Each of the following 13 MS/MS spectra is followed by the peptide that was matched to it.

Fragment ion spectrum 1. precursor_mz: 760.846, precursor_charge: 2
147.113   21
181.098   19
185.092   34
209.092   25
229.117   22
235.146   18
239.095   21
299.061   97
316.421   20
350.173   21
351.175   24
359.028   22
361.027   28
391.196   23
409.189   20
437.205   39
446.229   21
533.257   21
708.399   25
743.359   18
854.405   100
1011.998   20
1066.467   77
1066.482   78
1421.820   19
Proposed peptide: EPLDPDPSHSPSDK
Estimated confidence: highly likely
Explained intensity: 37%
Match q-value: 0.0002
Taxon: Homo sapiens
Ion assignments: 147.113 = y1 +K, 446.229 = y4 +PSD, 533.257 = y5 +S, 854.405 = y8 +PSH, 1066.482 = y10 +PD, 209.092 = b2-H2O, 437.205 = b4-H2O

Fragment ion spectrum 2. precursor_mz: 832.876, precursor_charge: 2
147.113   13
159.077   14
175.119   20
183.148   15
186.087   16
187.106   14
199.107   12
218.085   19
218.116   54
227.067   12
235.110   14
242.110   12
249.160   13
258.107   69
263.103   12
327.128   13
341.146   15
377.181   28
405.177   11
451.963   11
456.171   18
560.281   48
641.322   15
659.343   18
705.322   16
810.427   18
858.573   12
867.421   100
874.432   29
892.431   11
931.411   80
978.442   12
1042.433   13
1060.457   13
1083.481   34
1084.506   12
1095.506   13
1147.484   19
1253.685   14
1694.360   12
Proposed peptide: AADFLSEPEGGPEM[+15.9949]AK
Estimated confidence: highly likely
Explained intensity: 44%
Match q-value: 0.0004
Taxon: Homo sapiens
Ion assignments: 147.113 = y1 +K, 705.322 = y7, 931.411 = y9 +PE, 1060.457 = y10 +E, 1147.484 = y11 +S, 258.107 = b3 +AAD, 405.177 = b4 +F, 641.322 = y7-CH4SO, 867.421 = y9-CH4SO, 1042.433 = y10-H2O, 377.181 = a4, 341.146 = internal PEGG

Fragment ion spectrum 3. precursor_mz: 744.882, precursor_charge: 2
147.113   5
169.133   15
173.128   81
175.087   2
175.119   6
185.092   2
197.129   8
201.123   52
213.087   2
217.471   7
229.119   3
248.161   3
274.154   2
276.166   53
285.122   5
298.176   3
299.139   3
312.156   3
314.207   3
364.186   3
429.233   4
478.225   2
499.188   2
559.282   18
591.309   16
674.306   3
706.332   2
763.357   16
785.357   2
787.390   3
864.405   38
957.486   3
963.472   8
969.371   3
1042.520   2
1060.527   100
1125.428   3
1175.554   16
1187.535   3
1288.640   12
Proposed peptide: TVLDPVTGDLSDTR
Estimated confidence: almost certain
Explained intensity: 86%
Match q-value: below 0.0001
Taxon: Homo sapiens
Ion assignments: 175.119 = y1 +R, 276.166 = y2 +T, 478.225 = y4 +SD, 591.309 = y5 +L, 706.332 = y6 +D, 763.357 = y7 +G, 864.405 = y8 +T, 963.472 = y9 +V, 1060.527 = y10 +P, 1175.554 = y11 +D, 1288.640 = y12 +L, 201.123 = b2 +TV, 314.207 = b3 +L, 429.233 = b4 +D, 1042.520 = y10-H2O, 173.128 = a2, 169.133 = internal PV-CO, 185.092 = internal DP-CO, 197.129 = internal PV, 213.087 = internal DP, 229.119 = internal LD, 298.176 = internal PVT, 312.156 = internal DPV

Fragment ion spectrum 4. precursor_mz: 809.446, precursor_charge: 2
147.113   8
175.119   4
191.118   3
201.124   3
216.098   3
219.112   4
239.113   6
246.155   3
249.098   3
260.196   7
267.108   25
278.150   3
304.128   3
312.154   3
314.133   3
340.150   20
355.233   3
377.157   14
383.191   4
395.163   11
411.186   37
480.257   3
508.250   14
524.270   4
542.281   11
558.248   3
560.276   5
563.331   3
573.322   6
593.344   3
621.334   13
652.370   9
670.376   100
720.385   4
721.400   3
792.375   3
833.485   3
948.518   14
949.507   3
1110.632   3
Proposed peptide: HEQILVLDPPTDLK
Estimated confidence: almost certain
Explained intensity: 77%
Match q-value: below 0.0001
Taxon: Homo sapiens
Ion assignments: 147.113 = y1 +K, 260.196 = y2 +L, 573.322 = y5 +PTD, 670.376 = y6 +P, 1110.632 = y10, 267.108 = b2 +HE, 395.163 = b3 +Q, 508.250 = b4 +I, 621.334 = b5 +L, 833.485 = b7 +VL, 948.518 = b8 +D, 652.370 = y6-H2O, 249.098 = b2-H2O, 377.157 = b3-H2O, 239.113 = a2, 480.257 = a4, 593.344 = a5, 314.133 = internal PTD, 355.233 = internal QIL, 411.186 = internal DPPT, 524.270 = internal PPTDL

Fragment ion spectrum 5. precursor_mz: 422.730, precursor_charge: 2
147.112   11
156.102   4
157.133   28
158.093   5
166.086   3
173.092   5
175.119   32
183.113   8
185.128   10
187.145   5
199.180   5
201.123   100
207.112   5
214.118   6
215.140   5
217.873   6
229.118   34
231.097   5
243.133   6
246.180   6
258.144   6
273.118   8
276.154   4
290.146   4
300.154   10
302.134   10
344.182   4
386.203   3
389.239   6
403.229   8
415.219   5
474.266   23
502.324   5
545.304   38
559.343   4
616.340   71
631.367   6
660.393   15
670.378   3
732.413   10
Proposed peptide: DLAAAIDR
Estimated confidence: almost certain
Explained intensity: 71%
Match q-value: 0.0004
Taxon: Homo sapiens
Ion assignments: 175.119 = y1 +R, 290.146 = y2 +D, 403.229 = y3 +I, 474.266 = y4 +A, 545.304 = y5 +A, 616.340 = y6 +A, 229.118 = b2 +DL, 300.154 = b3 +A, 158.093 = y1-NH3, 273.118 = y2-NH3, 386.203 = y3-NH3, 201.123 = a2, 157.133 = internal LA-CO, 185.128 = internal LA, 214.118 = internal AAA

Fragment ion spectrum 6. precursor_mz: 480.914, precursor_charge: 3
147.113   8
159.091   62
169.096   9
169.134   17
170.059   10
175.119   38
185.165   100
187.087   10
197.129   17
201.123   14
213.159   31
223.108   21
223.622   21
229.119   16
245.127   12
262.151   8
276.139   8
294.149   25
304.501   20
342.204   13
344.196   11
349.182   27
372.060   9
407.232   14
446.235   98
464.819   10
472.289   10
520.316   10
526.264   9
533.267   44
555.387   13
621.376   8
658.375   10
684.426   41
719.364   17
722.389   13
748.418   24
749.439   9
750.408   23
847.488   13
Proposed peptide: SYKPVFWSPSSR
Estimated confidence: almost certain
Explained intensity: 42%
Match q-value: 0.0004
Taxon: Homo sapiens
Ion assignments: 175.119 = y1 +R, 262.151 = y2 +S, 349.182 = y3 +S, 446.235 = y4 +P, 223.622 = y4++, 533.267 = y5 +S, 722.389 = b6, 245.127 = y2-NH3, 223.108 = a2, 344.196 = internal PVF, 472.289 = internal KPVF, 159.091 = Imm-W

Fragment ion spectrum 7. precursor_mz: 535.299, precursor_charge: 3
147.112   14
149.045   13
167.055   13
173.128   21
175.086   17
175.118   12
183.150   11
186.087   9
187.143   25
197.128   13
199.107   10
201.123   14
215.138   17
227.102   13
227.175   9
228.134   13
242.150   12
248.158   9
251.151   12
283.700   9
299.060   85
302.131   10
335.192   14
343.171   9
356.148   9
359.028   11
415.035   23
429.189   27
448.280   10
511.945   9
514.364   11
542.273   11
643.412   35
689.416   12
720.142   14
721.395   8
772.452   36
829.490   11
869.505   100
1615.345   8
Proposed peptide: YQHLPYIQILSTK
Estimated confidence: highly likely
Explained intensity: 14%
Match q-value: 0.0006
Taxon: Homo sapiens
Ion assignments: 147.112 = y1 +K, 248.158 = y2 +T, 335.192 = y3 +S, 448.280 = y4 +L, 689.416 = y6 +QI, 429.189 = b3 +YQH, 542.273 = b4 +L

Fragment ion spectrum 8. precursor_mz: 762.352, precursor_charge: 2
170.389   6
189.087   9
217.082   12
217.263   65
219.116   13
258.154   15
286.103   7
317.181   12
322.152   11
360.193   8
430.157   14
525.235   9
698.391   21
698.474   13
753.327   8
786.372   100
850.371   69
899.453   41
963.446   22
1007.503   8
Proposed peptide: SESSGILPNTTDM[+15.9949]R
Estimated confidence: highly likely
Explained intensity: 66%
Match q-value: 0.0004
Taxon: Homo sapiens
Ion assignments: 322.152 = y2 +M[+15.9949]R, 753.327 = y6, 850.371 = y7 +P, 963.446 = y8 +L, 217.082 = b2 +SE, 258.154 = y2-CH4SO, 786.372 = y7-CH4SO, 899.453 = y8-CH4SO, 286.103 = b3-H2O, 430.157 = b5-H2O, 189.087 = a2

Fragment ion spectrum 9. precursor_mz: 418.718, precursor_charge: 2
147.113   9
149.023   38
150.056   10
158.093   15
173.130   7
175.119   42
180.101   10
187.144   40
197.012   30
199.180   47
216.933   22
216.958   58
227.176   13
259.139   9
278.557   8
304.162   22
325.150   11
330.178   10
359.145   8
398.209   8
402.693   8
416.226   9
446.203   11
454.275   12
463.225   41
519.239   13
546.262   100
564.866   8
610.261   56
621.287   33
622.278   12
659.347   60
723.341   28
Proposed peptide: ILM[+15.9949]NSSR
Estimated confidence: almost certain
Explained intensity: 51%
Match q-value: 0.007
Taxon: Homo sapiens
Ion assignments: 175.119 = y1 +R, 463.225 = y4 +NSS, 610.261 = y5 +M[+15.9949], 723.341 = y6 +L, 227.176 = b2 +IL, 158.093 = y1-NH3, 446.203 = y4-NH3, 546.262 = y5-CH4SO, 659.347 = y6-CH4SO, 199.180 = a2

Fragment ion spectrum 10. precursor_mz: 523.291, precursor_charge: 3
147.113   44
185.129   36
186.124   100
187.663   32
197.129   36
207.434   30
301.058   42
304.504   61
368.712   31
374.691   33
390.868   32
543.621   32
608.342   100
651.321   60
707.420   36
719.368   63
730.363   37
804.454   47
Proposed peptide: GGQTHLGLPVFNTVK
Estimated confidence: highly likely
Explained intensity: 34%
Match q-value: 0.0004
Taxon: Homo sapiens
Ion assignments: 147.113 = y1 +K, 608.342 = y5, 707.420 = y6 +V, 804.454 = y7 +P, 651.321 = b7

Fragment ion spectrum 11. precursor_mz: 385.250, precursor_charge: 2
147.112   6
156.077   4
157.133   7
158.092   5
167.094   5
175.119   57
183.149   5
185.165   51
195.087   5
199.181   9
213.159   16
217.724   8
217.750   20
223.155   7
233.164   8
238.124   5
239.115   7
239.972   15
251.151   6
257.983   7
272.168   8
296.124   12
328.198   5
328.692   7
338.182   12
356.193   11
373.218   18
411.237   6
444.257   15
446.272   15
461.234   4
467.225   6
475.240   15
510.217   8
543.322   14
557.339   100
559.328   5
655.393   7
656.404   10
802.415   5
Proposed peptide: IVLATPR
Estimated confidence: almost certain
Explained intensity: 54%
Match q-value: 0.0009
Taxon: Homo sapiens
Ion assignments: 175.119 = y1 +R, 272.168 = y2 +P, 373.218 = y3 +T, 444.257 = y4 +A, 557.339 = y5 +L, 656.404 = y6 +V, 213.159 = b2 +IV, 158.092 = y1-NH3, 356.193 = y3-NH3, 185.165 = a2

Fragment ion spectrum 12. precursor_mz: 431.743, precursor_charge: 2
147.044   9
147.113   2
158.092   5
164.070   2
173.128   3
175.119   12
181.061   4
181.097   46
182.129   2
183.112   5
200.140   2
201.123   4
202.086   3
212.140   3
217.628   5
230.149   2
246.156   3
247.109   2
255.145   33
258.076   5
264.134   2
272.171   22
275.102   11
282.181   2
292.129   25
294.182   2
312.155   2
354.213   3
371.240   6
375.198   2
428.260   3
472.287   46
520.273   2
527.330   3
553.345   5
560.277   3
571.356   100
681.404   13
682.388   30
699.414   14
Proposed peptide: YQVTVPR
Estimated confidence: almost certain
Explained intensity: 76%
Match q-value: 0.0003
Taxon: Homo sapiens
Ion assignments: 175.119 = y1 +R, 272.171 = y2 +P, 371.240 = y3 +V, 472.287 = y4 +T, 571.356 = y5 +V, 699.414 = y6 +Q, 292.129 = b2 +YQ, 158.092 = y1-NH3, 255.145 = y2-NH3, 354.213 = y3-NH3, 553.345 = y5-H2O, 681.404 = y6-H2O, 682.388 = y6-NH3, 275.102 = b2-NH3, 264.134 = a2, 173.128 = internal VT-CO, 183.112 = internal VT-H2O, 201.123 = internal VT

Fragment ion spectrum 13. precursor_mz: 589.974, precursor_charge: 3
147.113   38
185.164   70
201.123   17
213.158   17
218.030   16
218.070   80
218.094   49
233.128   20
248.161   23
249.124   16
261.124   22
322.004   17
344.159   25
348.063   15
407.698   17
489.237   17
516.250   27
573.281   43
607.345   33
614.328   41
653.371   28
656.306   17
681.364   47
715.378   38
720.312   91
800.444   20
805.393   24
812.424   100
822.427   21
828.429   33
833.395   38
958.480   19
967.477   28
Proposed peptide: [-17.0265]-QGPLHGM[+15.9949]LINTPYVTK
Estimated confidence: almost certain
Explained intensity: 32%
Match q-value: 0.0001
Taxon: Homo sapiens
Ion assignments: 147.113 = y1 +K, 248.161 = y2 +T, 607.345 = y5 +PYV, 822.427 = y7 +NT, 800.444 = y14++, 516.250 = b5, 573.281 = b6 +G, 720.312 = b7 +M[+15.9949], 833.395 = b8 +L, 805.393 = y7-NH3

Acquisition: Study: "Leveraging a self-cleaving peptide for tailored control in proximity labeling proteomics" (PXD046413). Taxonomy: Homo sapiens. The protease here was trypsin. The mass spectrometer was Q Exactive HF. The peak lists were processed by MaxQuant, which moves fragments of known charge to their 1+ m/z.